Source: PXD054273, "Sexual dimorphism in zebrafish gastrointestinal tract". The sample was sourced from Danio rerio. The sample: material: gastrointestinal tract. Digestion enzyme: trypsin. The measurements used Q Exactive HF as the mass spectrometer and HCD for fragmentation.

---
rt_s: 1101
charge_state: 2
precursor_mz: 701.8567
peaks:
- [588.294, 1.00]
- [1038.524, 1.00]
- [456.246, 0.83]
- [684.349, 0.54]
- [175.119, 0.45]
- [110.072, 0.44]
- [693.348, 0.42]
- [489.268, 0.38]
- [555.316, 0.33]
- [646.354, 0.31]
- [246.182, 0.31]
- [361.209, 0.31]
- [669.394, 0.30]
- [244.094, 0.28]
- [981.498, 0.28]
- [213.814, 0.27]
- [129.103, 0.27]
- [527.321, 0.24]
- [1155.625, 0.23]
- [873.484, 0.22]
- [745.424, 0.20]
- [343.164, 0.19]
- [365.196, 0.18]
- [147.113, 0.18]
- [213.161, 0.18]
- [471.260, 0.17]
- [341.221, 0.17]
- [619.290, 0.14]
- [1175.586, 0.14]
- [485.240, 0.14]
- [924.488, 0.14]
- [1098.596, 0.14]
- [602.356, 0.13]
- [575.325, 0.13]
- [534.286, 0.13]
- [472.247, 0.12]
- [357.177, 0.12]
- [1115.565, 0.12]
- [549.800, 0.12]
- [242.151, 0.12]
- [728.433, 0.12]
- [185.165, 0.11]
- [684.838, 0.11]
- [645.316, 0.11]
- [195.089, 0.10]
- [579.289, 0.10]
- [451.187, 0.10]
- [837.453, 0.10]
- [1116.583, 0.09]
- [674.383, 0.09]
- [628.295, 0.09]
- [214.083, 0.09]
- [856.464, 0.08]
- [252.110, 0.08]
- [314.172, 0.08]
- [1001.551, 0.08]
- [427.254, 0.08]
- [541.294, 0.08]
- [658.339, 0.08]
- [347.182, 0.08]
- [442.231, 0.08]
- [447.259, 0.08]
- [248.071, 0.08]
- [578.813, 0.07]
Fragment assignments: 588.294 y11++ | 1038.524 y10 | 175.119 y1 | 110.072 H immonium | 693.348 prec-NH3++ | 981.498 y9 | 365.196 b3 | 1175.586 y11 | 924.488 y8 | 575.325 y5 | 645.316 y12++ | 579.289 y11-H2O++ | 837.453 y7 | 674.383 y6 | 252.110 internal HGG | 347.182 b3-H2O | 447.259 internal YVAL
Candidate: LNHGGSYVALTDR (99%)
Mods: none; Theoretical neutral mass: 1401.7001 Da; Precursor error: -0.9 ppm; Backbone bonds with an ion: 9 of 12; Source protein: Galactocerebrosidase (galc, Q5SNX7); Neutral mass: 1401.699 Da; Order not shown by the fragments: A9-D12